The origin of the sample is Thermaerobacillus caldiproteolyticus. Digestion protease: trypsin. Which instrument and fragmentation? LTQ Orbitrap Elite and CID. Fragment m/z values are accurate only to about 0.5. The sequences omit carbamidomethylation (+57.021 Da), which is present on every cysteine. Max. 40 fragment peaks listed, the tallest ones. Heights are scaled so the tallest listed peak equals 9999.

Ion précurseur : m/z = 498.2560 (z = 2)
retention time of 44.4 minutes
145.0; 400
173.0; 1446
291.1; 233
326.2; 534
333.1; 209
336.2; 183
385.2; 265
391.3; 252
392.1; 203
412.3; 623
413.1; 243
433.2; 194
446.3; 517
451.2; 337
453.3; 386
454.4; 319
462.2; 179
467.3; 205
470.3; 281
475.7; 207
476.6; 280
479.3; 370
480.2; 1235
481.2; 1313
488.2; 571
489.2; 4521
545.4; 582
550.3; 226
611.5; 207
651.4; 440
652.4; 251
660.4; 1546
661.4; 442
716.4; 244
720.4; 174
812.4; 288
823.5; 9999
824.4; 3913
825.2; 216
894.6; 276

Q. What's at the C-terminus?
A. It is lysine (K).

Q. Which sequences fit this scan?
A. TAYDVGIEK
Assignment confidence: 0.99
Competing matches: none

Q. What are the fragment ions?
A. 173.0: b2; 336.2: b3; 412.3: y7++; 433.2: b4-H2O; 446.3: y4; 451.2: b4; 489.2: precursor-H2O++; 545.4: y5; 550.3: b5; 660.4: y6; 661.4: y6 isotope; 720.4: b7; 823.5: y7; 824.4: y7 isotope; 894.6: y8